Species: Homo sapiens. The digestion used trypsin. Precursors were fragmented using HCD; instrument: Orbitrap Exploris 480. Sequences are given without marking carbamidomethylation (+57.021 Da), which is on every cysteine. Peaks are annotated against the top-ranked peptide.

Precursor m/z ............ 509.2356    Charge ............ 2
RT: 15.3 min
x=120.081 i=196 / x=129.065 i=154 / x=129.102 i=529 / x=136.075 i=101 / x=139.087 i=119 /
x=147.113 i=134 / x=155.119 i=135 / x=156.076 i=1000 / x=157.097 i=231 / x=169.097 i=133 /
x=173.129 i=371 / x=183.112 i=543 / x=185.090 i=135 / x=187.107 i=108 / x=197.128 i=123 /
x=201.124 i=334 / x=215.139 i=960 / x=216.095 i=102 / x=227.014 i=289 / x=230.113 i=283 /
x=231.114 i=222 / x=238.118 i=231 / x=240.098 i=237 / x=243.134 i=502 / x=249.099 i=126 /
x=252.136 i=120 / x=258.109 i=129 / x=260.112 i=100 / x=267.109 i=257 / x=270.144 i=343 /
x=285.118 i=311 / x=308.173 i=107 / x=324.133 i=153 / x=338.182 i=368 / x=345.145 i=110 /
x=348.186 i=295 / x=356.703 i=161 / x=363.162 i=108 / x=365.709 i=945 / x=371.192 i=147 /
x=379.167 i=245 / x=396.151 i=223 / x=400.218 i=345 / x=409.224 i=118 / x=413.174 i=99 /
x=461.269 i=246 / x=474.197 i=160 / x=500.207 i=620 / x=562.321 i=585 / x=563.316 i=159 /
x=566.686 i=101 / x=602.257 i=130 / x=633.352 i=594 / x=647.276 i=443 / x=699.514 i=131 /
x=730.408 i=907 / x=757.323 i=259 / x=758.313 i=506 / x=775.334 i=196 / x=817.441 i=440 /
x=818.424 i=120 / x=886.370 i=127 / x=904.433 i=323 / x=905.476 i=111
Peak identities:
ion	m/z
F immonium	120.081
y1	156.076
a2	215.139
b2	243.134
y2-H2O	267.109
y2	285.118
int(QFS)	363.162
b3	371.192
y6-H2O++	379.167
y3-NH3	396.151
y3	413.174
y4	500.207
y5	647.276
y6-H2O	757.323
y6-NH3	758.313
y6	775.334
y7-H2O	886.370
Peptide candidates:
1. IEQFSQEH (prob. 99%)
Mods: none
Precursor mass error: +0.3 ppm
Backbone bonds with an ion: 6 of 7
Protein's organism: Homo sapiens
Precursor neutral mass: 1016.457 Da